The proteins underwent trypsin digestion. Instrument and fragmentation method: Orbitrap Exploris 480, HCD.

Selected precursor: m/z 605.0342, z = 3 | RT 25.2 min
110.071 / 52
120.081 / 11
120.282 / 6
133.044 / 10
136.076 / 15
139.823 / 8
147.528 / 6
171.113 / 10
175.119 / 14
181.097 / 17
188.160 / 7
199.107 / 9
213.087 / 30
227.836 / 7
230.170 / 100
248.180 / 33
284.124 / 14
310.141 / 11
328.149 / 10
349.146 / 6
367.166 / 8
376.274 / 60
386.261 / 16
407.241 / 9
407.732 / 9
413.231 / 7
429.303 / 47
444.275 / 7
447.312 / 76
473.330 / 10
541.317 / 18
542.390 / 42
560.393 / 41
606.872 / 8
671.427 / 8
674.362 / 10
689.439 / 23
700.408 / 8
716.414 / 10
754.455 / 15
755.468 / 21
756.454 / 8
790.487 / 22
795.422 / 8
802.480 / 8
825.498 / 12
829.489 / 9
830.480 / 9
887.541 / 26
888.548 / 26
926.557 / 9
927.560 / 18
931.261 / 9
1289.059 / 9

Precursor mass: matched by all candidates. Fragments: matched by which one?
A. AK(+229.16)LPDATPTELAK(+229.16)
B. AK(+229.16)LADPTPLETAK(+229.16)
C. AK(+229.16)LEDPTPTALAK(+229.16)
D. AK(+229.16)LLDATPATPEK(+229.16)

Best fit: A
For the b and y ions, the match counts are 12 for A, 9 for B, 7 for C and 3 for D.

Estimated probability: 99%
Annotation:
m/z 230.170: whole tag
m/z 284.124: int. PDA
m/z 310.141: int. PTE-18
m/z 328.149: int. PTE
m/z 376.274: y1
m/z 429.303: b2
m/z 444.275: y6^2
m/z 447.312: y2
m/z 542.390: b3
m/z 560.393: y3
m/z 671.427: y4-18
m/z 689.439: y4
m/z 754.455: b5
m/z 790.487: y5
m/z 825.498: b6
m/z 887.541: y6
m/z 888.548: y6 M+1
m/z 926.557: b7